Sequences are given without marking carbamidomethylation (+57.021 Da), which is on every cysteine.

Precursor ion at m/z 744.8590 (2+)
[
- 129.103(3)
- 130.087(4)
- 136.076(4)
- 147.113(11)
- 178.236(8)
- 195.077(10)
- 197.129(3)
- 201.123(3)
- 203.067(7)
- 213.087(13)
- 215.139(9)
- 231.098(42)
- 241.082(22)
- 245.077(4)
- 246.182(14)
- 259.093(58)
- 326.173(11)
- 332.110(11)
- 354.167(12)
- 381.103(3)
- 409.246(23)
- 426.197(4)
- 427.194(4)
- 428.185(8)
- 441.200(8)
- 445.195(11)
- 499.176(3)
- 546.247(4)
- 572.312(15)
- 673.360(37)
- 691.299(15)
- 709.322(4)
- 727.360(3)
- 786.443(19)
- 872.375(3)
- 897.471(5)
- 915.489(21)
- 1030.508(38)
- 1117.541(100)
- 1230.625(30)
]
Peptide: EEISDEITYYVK
Conf.: almost certain
Intensity explained: 86% | Cleavages seen: 10 of 11 | Protein match: Phospholipid-transporting ATPase (LOC113492942, A0A7E5VE08) | Protein positions: 569-580 | Neutral mass: 1487.703 Da
Peak assignments:
129.10 y1-H2O
130.09 y1-NH3
136.08 Imm-Y
147.11 y1
197.13 internal IT-H2O
201.12 internal IS
203.07 internal SD
215.14 internal IT
231.10 a2
241.08 b2-H2O
245.08 internal DE
246.18 y2
259.09 b2
332.11 internal SDE
354.17 b3-H2O
409.25 y3
428.19 internal TYY
441.20 b4-H2O
445.20 internal EISD
572.31 y4
673.36 y5
786.44 y6
897.47 y7-H2O
915.49 y7
1030.51 y8
1117.54 y9
1230.63 y10

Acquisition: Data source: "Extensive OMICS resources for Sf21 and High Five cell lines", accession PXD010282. Organisms in this study: Spodoptera frugiperda and Trichoplusia ni. Sample conditions: strain: High Five; material: cells; extract: tryptic peptides, high pH reversed-phase prefractionated; method: MaxQuant Andromeda peak list, HCD FTMS. Proteolysis was carried out with trypsin. The peak lists were processed by MaxQuant, which moves fragments of known charge to their 1+ m/z.